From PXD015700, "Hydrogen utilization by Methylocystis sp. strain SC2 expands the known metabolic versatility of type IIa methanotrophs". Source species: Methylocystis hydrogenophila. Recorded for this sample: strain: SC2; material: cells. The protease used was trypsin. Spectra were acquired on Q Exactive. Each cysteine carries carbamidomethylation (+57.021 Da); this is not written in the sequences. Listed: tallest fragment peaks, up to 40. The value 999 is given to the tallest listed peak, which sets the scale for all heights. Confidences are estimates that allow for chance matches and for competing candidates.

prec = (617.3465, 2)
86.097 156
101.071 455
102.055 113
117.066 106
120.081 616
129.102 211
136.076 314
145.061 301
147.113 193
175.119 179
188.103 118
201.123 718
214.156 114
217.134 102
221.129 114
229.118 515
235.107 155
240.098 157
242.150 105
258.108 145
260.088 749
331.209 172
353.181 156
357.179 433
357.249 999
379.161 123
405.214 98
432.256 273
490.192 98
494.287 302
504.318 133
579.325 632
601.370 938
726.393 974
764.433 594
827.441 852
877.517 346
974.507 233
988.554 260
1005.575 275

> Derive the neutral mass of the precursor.
The expression (m/z − 1.00728) × 2 evaluates to 1232.678 Da.

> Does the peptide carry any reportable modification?
None to report.

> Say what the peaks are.
y1+ +K 147.113 | y3+ +PL 357.249 | y4+ +F 504.318 | y5+ +P 601.370 | y6+ +Y 764.433 | y7+ +L 877.517 | y8+ +Q 1005.575 | b2+ +VE 229.118 | b3+ +Q 357.179 | y1-H2O+ 129.102 | y8-NH3+ 988.554 | a2+ 201.123 | internal QL-CO 214.156 | internal EQ-H2O 240.098 | internal QL 242.150 | internal EQ 258.108 | internal QLY 405.214 | immonium L/I 86.097 | immonium Q 101.071 | immonium E 102.055 | immonium F 120.081 | immonium Y 136.076

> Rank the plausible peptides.
- VEQLYPFPLK (prob. 0.99)